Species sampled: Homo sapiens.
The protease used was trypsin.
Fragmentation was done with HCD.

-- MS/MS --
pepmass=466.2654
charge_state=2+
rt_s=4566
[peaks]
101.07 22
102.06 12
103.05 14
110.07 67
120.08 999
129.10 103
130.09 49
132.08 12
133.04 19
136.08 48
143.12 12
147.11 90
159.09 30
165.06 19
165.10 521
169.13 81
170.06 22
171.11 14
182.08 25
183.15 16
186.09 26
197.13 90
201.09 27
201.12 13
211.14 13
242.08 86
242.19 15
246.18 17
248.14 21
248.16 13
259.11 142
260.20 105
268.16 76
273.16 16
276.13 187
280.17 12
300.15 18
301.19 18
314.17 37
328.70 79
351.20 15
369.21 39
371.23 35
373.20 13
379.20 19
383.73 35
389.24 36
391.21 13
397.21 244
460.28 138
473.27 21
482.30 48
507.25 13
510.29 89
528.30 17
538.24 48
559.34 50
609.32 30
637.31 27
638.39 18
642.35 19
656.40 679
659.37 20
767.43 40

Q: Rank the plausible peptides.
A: FQPVAELK (confidence 0.99)

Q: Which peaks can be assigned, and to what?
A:
147.11 y1
260.20 y2
389.24 y3
460.28 y4
559.34 y5
656.40 y6
328.70 y6^2+
276.13 b2
129.10 y1-H2O
130.09 y1-NH3
242.19 y2-H2O
371.23 y3-H2O
638.39 y6-H2O
767.43 y7-NH3
383.73 y7-H2O^2+
259.11 b2-NH3
248.14 a2
143.12 int. VA-CO
169.13 int. PV-CO
171.11 int. VA
197.13 int. PV
201.09 int. AE
268.16 int. PVA
300.15 int. VAE
314.17 int. AEL
397.21 int. PVAE
510.29 int. PVAEL
101.07 imm(Q)
102.06 imm(E)
120.08 imm(F)